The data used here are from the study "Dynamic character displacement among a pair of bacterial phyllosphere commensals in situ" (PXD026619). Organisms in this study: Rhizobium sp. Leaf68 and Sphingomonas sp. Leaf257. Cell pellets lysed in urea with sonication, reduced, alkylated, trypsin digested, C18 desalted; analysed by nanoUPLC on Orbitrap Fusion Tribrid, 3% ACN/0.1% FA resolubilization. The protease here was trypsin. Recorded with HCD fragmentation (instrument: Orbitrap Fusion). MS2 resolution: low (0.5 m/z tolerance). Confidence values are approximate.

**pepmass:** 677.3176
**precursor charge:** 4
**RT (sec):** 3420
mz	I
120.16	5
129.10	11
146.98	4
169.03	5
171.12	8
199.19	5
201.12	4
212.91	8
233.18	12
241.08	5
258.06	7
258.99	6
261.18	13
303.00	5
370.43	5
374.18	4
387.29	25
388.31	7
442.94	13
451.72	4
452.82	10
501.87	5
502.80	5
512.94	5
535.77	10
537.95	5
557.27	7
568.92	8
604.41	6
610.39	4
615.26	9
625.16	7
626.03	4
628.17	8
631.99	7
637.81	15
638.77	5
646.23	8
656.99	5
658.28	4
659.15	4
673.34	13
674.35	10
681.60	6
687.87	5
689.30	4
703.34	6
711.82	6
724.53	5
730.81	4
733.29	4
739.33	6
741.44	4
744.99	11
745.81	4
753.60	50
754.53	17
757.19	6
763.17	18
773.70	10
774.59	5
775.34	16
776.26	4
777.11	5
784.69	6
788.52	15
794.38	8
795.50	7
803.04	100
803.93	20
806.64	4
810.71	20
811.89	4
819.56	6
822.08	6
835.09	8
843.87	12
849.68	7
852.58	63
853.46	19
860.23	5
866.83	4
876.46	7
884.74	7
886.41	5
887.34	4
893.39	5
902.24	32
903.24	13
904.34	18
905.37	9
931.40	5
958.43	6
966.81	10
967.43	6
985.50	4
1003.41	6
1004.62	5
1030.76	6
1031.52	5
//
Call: C(cam)PESTAEEVVVC(cam)GRDDEPYRIPK
Match probability: 98%
Competing matches: -
Chemical formula: C113H180N32O41S2; Calculated mass: 2705.2425 Da; Mass error: -0.5 ppm; Matched intensity: 42%; Neutral mass: 2705.241 Da; Stretches of unproven order: C1-P2, E3-A6, C12-E17, P18-K23
Fragment ions:
129.10: y1-18
258.06: b2
387.29: b3 or y6(2+)
452.82: b8(2+)
535.77: y13(3+)
628.17: b6-18
646.23: b6
753.60: y12(2+)
773.70: y6
774.59: y6 M+1
775.34: b7
776.26: b7 M+1
803.04: y13(2+)
852.58: y14(2+)
886.41: b8-18
902.24: y15(2+)
904.34: b8
905.37: b8 M+1
966.81: y16(2+)
1003.41: b9